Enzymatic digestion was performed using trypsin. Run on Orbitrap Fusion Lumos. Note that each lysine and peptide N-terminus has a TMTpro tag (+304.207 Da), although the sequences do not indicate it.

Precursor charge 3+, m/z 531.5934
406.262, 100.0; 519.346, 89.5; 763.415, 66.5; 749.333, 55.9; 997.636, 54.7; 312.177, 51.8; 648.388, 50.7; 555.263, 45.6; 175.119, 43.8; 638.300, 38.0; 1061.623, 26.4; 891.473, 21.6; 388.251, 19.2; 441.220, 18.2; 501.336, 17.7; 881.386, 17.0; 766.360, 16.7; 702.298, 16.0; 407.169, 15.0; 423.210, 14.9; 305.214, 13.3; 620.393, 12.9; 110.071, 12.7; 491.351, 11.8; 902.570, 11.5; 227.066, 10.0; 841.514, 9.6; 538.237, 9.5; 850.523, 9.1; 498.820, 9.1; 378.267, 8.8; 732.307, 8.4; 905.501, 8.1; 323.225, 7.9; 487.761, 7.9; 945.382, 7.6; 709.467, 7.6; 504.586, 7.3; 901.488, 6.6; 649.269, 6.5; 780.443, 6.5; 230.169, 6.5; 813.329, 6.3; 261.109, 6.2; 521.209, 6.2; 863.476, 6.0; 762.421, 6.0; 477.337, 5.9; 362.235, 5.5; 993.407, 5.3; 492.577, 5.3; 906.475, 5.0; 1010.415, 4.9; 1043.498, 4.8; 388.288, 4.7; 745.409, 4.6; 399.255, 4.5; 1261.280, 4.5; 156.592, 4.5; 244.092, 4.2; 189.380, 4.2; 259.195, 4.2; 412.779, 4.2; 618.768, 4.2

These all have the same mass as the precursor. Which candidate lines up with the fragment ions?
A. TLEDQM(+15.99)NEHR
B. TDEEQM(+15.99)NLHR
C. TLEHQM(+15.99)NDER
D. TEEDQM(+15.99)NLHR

A fits best. In terms of matched b and y ions, the counts are 12 for A, 4 for B, 5 for C and 4 for D.

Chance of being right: 0.99
Ions assigned:
  406.262 b1
  519.346 b2
  763.415 b4
  312.177 y2
  648.388 b3
  555.263 y4
  175.119 y1
  638.300 y5-CH4SO
  891.473 b5
  441.220 y3
  501.336 b2-H2O
  881.386 y7-CH4SO
  766.360 y6-CH4SO
  702.298 y5
  407.169 y6-NH3 2+
  423.210 y3-H2O
  305.214 cleaved tag
  620.393 a3
  110.071 H immonium
  491.351 a2
  538.237 y4-NH3
  378.267 a1
  945.382 y7
  813.329 y6-NH3
  863.476 a5
  745.409 b4-H2O
  156.592 y2 2+
  244.092 internal-DQ